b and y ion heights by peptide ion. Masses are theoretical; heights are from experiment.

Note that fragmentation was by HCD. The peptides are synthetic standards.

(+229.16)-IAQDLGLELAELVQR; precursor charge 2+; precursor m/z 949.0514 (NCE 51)
175.119 619 y1
303.178 140 y2
343.254 749 b1
402.246 80 y3
414.291 380 b2
515.330 160 y4
542.350 190 b3
644.373 30 y5
657.377 999 b4
715.410 30 y6
770.461 190 b5
827.482 749 b6
828.494 200 y7
940.567 150 b7
1069.609 120 b8
1070.620 40 y9
1127.642 10 y10
1182.693 10 b9
1240.726 20 y11

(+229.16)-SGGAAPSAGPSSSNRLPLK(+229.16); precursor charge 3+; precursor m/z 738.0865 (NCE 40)
293.710 40 y3^2
317.202 180 b1
374.224 80 b2
376.276 450 y1
428.303 40 y5^2
431.245 210 b3
485.324 40 y6^2
489.360 110 y2
502.282 729 b4
528.840 20 y7^2
573.319 999 b5
586.413 929 y3
664.398 100 y10^2
670.372 20 b6
692.909 110 y11^2
699.497 250 y4
728.428 120 y12^2
757.404 430 b7
771.944 60 y13^2
813.924 50 b16^2
820.470 519 y14^2
828.441 210 b8
855.598 20 y5
855.989 170 y15^2
862.450 20 b17^2
885.463 290 b9
891.507 40 y16^2
918.992 50 b18^2
920.018 50 y17^2
948.529 100 y18^2
969.641 20 y6
982.516 10 b10
1056.673 30 y7
1069.548 40 b11
1143.705 30 y8
1156.580 30 b12
1230.737 50 y9
1243.612 20 b13
1327.790 80 y10
1357.655 30 b14
1384.811 130 y11
1455.848 60 y12
1542.880 50 y13
1639.933 170 y14
1710.970 20 y15

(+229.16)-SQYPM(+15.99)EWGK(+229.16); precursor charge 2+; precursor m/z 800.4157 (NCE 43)
317.202 639 b1
376.276 220 y1
433.297 420 y2
445.261 999 b2
608.324 370 b3
619.377 290 y3
705.377 30 b4
748.419 100 y4
992.507 10 y6

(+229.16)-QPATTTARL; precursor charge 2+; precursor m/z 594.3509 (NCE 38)
132.102 10 y1
288.203 40 y2
358.229 869 b1
359.240 100 y3
415.740 20 y8^2
455.282 30 b2
460.288 20 y4
526.319 60 b3
528.804 140 b8^2
561.336 30 y5
627.366 110 b4
662.383 40 y6
728.414 90 b5
733.420 50 y7
829.462 70 b6
830.473 999 y8
900.499 50 b7

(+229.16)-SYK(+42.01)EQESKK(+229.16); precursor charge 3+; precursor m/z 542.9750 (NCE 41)
296.205 80 y3^2
317.202 110 b1
325.689 110 b3^2
376.276 999 y1
390.210 60 b4^2
480.266 220 b2
504.371 260 y2
591.403 410 y3
650.371 509 b3
720.445 200 y4
779.414 360 b4
848.504 70 y5
907.472 90 b5
1036.515 70 b6